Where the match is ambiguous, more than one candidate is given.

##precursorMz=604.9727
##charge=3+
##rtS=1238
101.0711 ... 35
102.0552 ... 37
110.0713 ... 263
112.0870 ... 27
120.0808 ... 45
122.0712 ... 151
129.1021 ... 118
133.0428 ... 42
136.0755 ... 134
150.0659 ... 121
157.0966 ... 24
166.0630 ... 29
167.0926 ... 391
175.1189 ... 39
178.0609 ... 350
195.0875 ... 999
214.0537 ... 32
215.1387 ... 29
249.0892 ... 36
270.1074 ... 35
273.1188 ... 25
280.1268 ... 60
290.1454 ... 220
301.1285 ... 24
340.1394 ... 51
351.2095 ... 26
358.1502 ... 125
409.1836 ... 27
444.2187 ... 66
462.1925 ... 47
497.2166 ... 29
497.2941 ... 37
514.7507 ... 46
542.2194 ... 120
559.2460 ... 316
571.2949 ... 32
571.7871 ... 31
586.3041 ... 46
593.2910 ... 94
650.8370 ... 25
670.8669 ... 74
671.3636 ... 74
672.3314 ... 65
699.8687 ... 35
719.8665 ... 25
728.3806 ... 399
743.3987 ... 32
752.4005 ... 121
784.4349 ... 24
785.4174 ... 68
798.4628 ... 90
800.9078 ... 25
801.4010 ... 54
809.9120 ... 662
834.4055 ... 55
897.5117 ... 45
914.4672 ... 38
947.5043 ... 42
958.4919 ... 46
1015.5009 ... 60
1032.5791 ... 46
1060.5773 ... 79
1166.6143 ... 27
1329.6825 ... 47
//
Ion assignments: imm. Q at 101.07 | imm. E at 102.06 | imm. H at 110.07 | imm. R-NH3 at 112.09 | int(GV-CO) at 129.10 | imm. Y at 136.08 | int(GV) at 157.10 | a(2) at 167.09 | b(2) at 195.09 | int(PGD) at 270.11 | y(2)-NH3 at 273.12 | y(5)++ at 280.13 | y(2) at 290.15 | int(HY) at 301.13 | b(3)-H2O at 340.14 | b(3) at 358.15 | y(4) at 462.19 | b(9)++ at 514.75 | y(5)-NH3 at 542.22 | y(5) at 559.25 | b(10)++ at 571.29 | y(10)++ at 586.30 | y(6) at 672.33 | y(12)++ at 699.87 | y(13)-NH3++ at 719.87 | y(13)++ at 728.38 | y(7) at 785.42 | y(14)-H2O++ at 800.91 | y(14)-NH3++ at 801.40 | y(14)++ at 809.91 | y(9) at 1015.50
Sequences that fit:
1. GHYGVQRTELLPGDRD (prob. 99%)
Elemental formula: C77H121N25O26
Calculated mass: 1811.8915 Da
Matched intensity: 69%
Backbone bonds with an ion: 10 of 15
Residues whose order the peaks leave open: G1-H2, V5-Q6, T8-E9, G13-D14, R15-D16

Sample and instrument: In terms of species, the sample is from Homo sapiens. Conditions of this sample: strain: EBV-transformed B-lymphoblastoid cell line; material: cells; medium: RPMI with 10% fetal calf serum; extract: HLA-DQ bound peptides, anti-DQ affinity purification and acid elution; method: nano-LC C18, Q Exactive data-dependent acquisition, positive mode. Fragmentation used: HCD.